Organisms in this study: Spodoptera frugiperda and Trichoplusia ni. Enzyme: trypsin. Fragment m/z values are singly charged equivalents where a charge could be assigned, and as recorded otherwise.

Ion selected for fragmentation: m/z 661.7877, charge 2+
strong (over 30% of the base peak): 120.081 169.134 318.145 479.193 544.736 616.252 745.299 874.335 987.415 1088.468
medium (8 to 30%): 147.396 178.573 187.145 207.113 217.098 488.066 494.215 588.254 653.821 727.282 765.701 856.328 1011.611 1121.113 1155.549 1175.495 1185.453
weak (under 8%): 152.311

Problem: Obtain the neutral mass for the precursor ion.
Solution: Taking the proton mass 1.00728 off the m/z and then multiplying by 2 gives 1321.561 Da.

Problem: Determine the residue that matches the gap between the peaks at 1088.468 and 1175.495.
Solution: Difference 87.027, in line with serine (S) (residue mass 87.032).

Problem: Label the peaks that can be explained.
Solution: y7 874.34, y5 616.25, y6 745.30, b3-H2O 318.15, y4 479.19, y9^2+ 544.74, imm. F 120.08, y8 987.42, y9 1088.47, y8^2+ 494.22, a2 207.11, y7-H2O 856.33, y10^2+ 588.25, y10 1175.50, y6-H2O 727.28, b2-H2O 217.10

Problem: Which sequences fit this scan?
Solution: FSTIEEHGC(cam)DK (confidence 99%)

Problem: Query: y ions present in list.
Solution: y4, y5, y6, y7, y8, y9 and y10.

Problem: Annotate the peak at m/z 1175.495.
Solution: m/z 1175.495 is y10: the last 10 residues (STIEEHGCDK), charge 1+.

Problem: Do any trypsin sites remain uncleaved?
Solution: The peptide contains none.

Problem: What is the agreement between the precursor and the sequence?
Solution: Theoretical m/z = 661.7877, thus error = 0.0 ppm.